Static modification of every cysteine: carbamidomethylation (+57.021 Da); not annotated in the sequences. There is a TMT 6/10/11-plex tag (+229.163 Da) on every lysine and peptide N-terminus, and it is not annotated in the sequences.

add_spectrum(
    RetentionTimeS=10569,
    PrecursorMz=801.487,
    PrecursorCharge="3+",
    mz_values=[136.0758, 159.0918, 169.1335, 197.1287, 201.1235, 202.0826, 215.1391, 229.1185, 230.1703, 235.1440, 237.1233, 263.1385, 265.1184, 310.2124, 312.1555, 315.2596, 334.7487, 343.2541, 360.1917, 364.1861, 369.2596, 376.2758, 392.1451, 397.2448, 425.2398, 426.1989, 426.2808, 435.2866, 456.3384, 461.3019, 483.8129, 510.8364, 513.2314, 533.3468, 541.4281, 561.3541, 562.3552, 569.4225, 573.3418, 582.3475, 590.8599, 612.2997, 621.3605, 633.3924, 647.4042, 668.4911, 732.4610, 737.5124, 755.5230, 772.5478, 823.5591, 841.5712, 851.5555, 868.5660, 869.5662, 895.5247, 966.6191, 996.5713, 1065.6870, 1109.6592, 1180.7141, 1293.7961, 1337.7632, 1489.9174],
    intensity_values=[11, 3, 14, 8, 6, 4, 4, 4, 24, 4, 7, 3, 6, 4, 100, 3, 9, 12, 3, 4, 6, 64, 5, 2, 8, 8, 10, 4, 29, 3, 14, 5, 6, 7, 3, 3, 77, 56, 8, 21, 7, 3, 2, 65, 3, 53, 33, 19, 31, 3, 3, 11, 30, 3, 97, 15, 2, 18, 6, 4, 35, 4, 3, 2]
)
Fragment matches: 136.0758 = Y immonium, 159.0918 = W immonium, 169.1335 = internal-PV-CO, 197.1287 = internal-PV, 201.1235 = internal-DI-CO, 202.0826 = internal-SN, 215.1391 = internal-LT, 229.1185 = internal-DI, 230.1703 = cleaved tag, 235.1440 = internal-YV-CO, 237.1233 = internal-TY-CO, 263.1385 = internal-YV, 265.1184 = internal-TY, 312.1555 = internal-PVD, 315.2596 = a1, 343.2541 = b1, 364.1861 = internal-TYV, 376.2758 = y1, 425.2398 = internal-PVDI, 426.1989 = internal-NPVD, 456.3384 = b2, 541.4281 = a3, 562.3552 = y2, 569.4225 = b3, 633.3924 = y3, 668.4911 = b4, 732.4610 = y4, 737.5124 = b5-H2O, 755.5230 = b5, 841.5712 = a6, 851.5555 = b6-H2O, 869.5662 = b6, 895.5247 = y5, 966.6191 = b7, 996.5713 = y6, 1065.6870 = b8, 1109.6592 = y7, 1180.7141 = b9, 1293.7961 = b10, 1337.7632 = y9, 1489.9174 = b12-H2O
Candidates: {"LLIVSNPVDILTYVAWK": "80%", "LIIVSNPVDILTYVAWK": "15%"}
The sequence fits with Ile and with Leu.
Observed mass: 2401.439 Da

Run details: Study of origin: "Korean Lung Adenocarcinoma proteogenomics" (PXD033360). Taxonomy: Homo sapiens. Experimental condition: material: lung tissue; clinical group: never-smoker lung adenocarcinoma without EGFR or ALK alteration; extract: tryptic peptides, high-pH reversed-phase fraction, global proteome; fraction: 10. Proteolysis: trypsin. Mass spectrometer Q Exactive, fragmentation HCD.